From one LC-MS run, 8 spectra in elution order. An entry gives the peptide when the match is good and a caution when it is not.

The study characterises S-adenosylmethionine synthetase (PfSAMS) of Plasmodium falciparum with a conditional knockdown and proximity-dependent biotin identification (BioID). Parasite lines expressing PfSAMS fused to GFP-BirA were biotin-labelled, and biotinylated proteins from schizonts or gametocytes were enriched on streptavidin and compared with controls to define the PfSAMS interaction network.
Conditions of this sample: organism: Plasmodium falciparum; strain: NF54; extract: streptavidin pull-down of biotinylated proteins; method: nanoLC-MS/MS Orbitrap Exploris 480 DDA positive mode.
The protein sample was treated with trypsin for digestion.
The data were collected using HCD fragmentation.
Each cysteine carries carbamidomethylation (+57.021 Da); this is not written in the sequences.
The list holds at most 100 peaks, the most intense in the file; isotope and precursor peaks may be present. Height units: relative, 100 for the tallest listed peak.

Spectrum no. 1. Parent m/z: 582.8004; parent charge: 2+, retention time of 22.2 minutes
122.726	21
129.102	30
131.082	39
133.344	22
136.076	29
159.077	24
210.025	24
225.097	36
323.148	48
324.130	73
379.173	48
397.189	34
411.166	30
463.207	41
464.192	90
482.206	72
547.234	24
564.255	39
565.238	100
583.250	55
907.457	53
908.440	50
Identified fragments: no assignments
Interpretation: no confident match

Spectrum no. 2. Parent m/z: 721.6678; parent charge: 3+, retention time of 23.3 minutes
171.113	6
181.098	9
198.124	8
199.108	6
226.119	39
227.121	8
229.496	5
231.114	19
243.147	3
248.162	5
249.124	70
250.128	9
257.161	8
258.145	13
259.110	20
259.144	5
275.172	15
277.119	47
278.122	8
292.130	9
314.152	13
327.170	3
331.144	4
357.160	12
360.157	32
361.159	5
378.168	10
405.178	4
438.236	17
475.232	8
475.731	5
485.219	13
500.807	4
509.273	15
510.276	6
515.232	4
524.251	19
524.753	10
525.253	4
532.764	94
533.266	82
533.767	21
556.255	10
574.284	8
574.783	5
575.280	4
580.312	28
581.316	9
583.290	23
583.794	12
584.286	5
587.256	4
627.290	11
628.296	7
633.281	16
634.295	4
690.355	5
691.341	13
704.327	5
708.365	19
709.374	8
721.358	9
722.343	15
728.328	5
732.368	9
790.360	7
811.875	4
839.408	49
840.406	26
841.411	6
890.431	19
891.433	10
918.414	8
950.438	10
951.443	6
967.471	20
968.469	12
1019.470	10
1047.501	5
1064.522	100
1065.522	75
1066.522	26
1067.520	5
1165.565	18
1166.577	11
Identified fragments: no assignments
Interpretation: unassigned
A peptide near this m/z would explain some peaks: EFTPQMQAAYQK, charge 2, m/z 721.35; its peaks: y2 275.172, b2 277.119, b3 378.168, y3 438.236, y4 509.273, y5 580.312, y6 708.365, y7 839.408, y8 967.471, y9 1064.522, y10 1165.565

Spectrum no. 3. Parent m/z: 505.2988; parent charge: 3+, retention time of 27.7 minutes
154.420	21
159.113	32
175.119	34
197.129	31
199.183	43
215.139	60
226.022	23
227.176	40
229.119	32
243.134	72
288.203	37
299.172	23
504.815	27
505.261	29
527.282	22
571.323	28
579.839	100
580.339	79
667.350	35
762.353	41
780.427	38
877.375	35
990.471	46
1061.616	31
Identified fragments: no assignments
Interpretation: no confident match

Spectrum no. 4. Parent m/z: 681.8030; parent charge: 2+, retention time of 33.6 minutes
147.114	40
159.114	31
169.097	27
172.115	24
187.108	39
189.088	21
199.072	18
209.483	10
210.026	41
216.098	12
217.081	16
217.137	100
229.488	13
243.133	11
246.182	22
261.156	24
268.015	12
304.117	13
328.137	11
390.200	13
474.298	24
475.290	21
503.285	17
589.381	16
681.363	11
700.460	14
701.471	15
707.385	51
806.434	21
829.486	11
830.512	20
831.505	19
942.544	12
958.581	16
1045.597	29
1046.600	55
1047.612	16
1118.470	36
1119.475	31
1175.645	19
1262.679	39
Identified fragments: no assignments
Interpretation: no confident match

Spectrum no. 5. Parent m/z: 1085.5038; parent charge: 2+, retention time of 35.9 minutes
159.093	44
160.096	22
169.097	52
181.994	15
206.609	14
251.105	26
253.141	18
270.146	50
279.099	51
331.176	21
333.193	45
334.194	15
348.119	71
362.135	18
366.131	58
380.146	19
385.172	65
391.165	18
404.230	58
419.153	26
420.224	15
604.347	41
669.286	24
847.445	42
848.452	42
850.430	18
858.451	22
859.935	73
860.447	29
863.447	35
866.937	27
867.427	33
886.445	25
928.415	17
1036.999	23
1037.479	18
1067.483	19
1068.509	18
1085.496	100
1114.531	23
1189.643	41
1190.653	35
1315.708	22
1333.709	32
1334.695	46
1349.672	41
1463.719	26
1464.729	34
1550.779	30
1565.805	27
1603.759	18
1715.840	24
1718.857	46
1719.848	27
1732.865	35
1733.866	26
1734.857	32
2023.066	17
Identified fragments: no assignments
Interpretation: unknown

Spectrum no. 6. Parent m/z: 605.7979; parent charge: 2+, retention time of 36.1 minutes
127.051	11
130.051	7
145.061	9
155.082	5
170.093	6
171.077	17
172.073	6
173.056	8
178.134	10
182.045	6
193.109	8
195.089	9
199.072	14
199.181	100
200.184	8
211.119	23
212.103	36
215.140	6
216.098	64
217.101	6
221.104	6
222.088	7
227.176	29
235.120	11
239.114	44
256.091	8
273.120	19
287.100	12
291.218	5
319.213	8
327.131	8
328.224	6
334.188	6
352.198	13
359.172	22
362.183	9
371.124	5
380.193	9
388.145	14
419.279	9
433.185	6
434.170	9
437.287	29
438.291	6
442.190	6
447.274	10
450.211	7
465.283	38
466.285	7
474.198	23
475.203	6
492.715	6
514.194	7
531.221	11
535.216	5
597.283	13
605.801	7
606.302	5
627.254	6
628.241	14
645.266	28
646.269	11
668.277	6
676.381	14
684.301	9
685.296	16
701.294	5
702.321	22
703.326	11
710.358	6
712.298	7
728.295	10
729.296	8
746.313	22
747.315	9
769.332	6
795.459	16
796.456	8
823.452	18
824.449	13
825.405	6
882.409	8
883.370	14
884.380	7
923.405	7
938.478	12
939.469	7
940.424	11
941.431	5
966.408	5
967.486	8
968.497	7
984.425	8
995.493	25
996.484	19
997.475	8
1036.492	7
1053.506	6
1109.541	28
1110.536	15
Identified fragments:
* 199.072 = b2-NH3
* 216.098 = b2
* 217.101 = b2 isotope
* 227.176 = y2-H2O
* 256.091 = b3-NH3
* 273.120 = b3
* 328.224 = y3-H2O
* 597.283 = precursor-NH3^2+
* 605.801 = precursor^2+
* 606.302 = precursor^2+ isotope
* 938.478 = y8
* 966.408 = b9
* 995.493 = y9
Interpretation: NTGMNM[+15.9949]SITLI, doubtful / NTGM[+15.9949]NMSITLI, doubtful

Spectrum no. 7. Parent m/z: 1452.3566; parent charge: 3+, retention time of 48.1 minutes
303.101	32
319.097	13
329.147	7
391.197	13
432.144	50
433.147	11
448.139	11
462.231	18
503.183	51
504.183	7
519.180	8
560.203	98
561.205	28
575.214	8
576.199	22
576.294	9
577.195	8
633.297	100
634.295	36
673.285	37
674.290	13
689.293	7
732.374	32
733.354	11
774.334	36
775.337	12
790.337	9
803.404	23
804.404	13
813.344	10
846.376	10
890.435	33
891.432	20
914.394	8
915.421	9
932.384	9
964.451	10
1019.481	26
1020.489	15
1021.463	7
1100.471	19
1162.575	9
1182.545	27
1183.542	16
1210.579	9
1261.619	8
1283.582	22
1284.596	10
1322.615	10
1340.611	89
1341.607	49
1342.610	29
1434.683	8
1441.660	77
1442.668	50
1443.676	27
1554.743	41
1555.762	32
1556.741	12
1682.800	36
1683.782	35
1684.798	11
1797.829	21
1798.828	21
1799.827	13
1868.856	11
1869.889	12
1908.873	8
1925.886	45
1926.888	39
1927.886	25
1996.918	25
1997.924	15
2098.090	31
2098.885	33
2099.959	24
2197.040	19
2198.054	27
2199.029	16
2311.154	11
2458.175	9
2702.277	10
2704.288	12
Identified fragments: no assignments
Interpretation: none found

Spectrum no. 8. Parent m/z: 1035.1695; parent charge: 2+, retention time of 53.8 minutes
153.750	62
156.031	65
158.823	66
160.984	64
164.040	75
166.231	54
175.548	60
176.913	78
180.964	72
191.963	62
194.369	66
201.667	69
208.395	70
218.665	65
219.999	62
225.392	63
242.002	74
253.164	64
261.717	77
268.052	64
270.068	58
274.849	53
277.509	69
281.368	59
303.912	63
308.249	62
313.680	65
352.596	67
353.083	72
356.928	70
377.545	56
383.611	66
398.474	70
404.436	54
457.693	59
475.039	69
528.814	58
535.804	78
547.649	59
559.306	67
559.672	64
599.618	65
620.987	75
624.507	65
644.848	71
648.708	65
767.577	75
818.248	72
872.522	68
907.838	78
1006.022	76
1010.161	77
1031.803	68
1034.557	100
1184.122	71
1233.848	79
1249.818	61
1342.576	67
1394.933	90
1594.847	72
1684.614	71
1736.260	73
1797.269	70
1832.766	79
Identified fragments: no assignments
Interpretation: unknown